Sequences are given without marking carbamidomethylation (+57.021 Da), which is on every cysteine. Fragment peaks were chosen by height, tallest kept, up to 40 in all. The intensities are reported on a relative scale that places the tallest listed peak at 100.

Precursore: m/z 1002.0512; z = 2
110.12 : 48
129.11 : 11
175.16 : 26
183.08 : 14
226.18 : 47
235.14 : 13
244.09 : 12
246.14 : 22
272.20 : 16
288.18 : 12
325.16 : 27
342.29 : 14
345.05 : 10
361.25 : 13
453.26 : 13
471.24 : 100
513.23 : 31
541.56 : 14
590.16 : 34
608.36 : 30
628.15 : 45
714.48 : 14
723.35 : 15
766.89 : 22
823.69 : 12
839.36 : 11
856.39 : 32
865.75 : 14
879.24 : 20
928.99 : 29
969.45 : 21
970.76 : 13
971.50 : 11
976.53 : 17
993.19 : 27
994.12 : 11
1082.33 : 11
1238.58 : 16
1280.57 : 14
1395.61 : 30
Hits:
  RQLDDLDLIVVDHPQVK | very high
Mods: none
Precursor error: +1.6 ppm
Explained intensity: 60%
Bond coverage: 9 of 16
Measured neutral mass: 2002.088 Da
Fragment matches:
471.24 y4
110.12 imm H
628.15 b5
590.16 y5-H2O
856.39 b7
513.23 b4
1395.61 b12
608.36 y5
928.99 b16^2
993.19 precursor-H2O^2
766.89 b13^2
246.14 y2
969.45 b8
723.35 y6 or b6-H2O
1280.57 b11
453.26 y4-H2O
129.11 a1
839.36 b7-NH3

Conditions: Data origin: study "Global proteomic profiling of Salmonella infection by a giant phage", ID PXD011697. The sample was prepared from Salmonella phage SPN3US. Recorded for this sample: material: cells; medium: M9CA medium with glucose. Enzymatic digestion was performed using trypsin. The spectra were recorded on Orbitrap Fusion Lumos. MS2 resolution: low (0.5 m/z tolerance).